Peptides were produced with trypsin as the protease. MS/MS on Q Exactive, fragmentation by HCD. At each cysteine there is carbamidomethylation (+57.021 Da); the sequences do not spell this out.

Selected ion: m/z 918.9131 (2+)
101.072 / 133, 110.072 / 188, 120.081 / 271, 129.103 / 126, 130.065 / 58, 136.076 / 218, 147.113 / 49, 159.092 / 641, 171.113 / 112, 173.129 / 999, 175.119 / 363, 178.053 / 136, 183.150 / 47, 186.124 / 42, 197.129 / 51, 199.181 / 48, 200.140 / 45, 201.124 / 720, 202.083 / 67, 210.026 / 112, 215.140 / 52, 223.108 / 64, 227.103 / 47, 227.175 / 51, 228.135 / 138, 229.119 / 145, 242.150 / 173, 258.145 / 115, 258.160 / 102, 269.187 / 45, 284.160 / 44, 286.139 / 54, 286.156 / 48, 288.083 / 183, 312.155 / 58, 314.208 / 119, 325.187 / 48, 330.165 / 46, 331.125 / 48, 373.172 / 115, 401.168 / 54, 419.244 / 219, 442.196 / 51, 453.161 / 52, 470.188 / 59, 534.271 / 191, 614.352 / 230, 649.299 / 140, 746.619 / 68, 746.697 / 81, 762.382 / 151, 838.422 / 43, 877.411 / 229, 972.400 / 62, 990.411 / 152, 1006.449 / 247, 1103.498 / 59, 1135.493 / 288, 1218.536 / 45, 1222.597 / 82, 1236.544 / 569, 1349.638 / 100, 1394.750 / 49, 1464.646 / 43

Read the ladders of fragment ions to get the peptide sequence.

Precursor m/z = 918.9131, charge = 2+, neutral mass = 1835.812 Da.

y series, reading in from the C-terminus, initial value water plus a proton (19.018):
y1 175.119: +156.101 = R
y3 419.244: +244.125 = possibly F + P, or L/I + M
y4 534.271: +115.027 = D
y5 649.299: +115.028 = D
y6 762.382: +113.083 = L/I
y7 877.411: +115.029 = D
y8 1006.449: +129.038 = E
y9 1135.493: +129.044 = E
y10 1236.544: +101.051 = T
y11 1349.638: +113.094 = L/I
y12 1464.646: +115.008 = D
From the final y ion to the whole peptide (MH+): 372.17 = tentatively W + W

Beginning at a proton (1.007), read the b ions from the N-terminus:
b2 201.124: +200.117 = possibly L/I + S, or T + V
b3 258.145: +57.021 = G
b4 373.172: +115.027 = D

Reading, N- to C-terminus: [200.117 Da]GDDLTEEDLDD[244.125 Da]R (unresolved stretches are given as masses). Mass does not tell L from I, so L stands for either.

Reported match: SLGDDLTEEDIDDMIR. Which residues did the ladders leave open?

The gap of 200.117 is SL, calculated 200.116.
The gap of 244.125 is MI, calculated 244.125.
The peptide's calculated mass is 1835.809 Da.

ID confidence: very high
Peak identities:
- internal-LG, 171.113
- a2+, 173.129
- y1+, 175.119
- internal-LT-H2O, 197.129
- b2+, 201.124
- internal-LT, 215.140
- internal-DL, 229.119
- b3+, 258.145
- internal-LGD, 286.139
- internal-GDD, 288.083
- internal-DLT-H2O, 312.155
- internal-DLT, 330.165
- b4+, 373.172
- internal-LGDD, 401.168
- y3+, 419.244
- b5-H2O+, 470.188
- y4+, 534.271
- y5+, 649.299
- y6+, 762.382
- y7+, 877.411
- y8+, 1006.449
- y9+, 1135.493
- y10-H2O+, 1218.536
- y10+, 1236.544
- y11+, 1349.638
- y12+, 1464.646